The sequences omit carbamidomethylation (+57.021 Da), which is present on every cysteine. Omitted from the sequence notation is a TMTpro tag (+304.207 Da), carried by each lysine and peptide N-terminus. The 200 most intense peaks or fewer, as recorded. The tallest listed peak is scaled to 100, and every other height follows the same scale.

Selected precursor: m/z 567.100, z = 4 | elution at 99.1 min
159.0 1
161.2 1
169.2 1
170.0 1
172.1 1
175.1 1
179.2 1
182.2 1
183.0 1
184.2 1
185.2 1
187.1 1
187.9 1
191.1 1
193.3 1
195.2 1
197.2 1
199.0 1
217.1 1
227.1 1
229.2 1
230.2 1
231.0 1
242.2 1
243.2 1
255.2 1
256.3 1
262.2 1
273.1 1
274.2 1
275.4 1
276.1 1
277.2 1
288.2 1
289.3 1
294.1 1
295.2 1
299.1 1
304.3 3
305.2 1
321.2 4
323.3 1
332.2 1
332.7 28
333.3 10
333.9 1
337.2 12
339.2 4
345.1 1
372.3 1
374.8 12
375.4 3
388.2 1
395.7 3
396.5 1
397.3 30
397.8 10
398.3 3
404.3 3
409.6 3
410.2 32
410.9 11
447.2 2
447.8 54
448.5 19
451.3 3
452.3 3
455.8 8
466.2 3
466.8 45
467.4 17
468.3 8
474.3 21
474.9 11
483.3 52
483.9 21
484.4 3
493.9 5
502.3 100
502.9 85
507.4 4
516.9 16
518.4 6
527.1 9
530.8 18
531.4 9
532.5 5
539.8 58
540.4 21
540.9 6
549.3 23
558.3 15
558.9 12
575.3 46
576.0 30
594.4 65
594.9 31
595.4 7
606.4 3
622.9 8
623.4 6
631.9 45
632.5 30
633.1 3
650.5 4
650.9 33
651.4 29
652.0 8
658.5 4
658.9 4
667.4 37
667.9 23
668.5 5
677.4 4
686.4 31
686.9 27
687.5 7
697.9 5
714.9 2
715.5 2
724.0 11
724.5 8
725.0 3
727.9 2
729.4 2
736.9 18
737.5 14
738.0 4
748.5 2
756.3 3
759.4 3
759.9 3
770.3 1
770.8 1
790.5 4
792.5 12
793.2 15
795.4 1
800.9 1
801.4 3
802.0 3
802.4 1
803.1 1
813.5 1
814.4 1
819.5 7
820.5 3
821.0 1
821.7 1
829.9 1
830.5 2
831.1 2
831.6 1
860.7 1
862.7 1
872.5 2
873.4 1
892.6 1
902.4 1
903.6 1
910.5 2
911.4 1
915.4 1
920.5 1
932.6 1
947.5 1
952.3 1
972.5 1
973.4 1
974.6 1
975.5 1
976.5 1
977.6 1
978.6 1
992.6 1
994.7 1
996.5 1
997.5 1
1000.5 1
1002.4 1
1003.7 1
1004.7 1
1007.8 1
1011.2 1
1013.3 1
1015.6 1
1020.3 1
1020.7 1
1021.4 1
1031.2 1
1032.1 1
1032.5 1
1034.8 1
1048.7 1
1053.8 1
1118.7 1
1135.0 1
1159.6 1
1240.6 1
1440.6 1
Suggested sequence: TTVAAALALALATEGKR (99%)
Theoretical neutral mass: 2264.3713 Da
Matched intensity: 50%
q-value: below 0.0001
Measured neutral mass: 2264.371 Da
Assigned peaks:
m/z 502.3: b8^2+
m/z 594.4: b10^2+
m/z 539.8: y7^2+
m/z 447.8: y5^2+
m/z 483.3: y11^3+ or y6^2+
m/z 575.3: y8^2+
m/z 466.8: b7^2+
m/z 631.9: y9^2+
m/z 667.4: y10^2+
m/z 650.9: b11^2+
m/z 410.2: b6^2+
m/z 686.4: b12^2+
m/z 397.3: y4^2+
m/z 332.7: y3^2+
m/z 736.9: b13^2+
m/z 558.9: b9^2+
m/z 792.5: b14-18^2+
m/z 374.8: b5^2+
m/z 724.0: y11^2+
m/z 819.5: b6
m/z 507.4: b2
m/z 677.4: b4
m/z 759.4: y12^2+
m/z 820.5: b6 iso1
m/z 606.4: b3
m/z 748.5: b5

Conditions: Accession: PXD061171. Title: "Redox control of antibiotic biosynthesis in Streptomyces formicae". The material is from Streptomyces formicae. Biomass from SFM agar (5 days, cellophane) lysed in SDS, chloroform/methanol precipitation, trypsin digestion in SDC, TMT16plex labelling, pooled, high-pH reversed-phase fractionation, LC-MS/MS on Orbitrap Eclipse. Experimental condition: material: whole-cell biomass; medium: SFM agar; time: 5 days growth. Enzyme: trypsin. MS2 spectra: CID, acquired on Orbitrap Eclipse. Expect fragment mass errors of up to 0.5 m/z.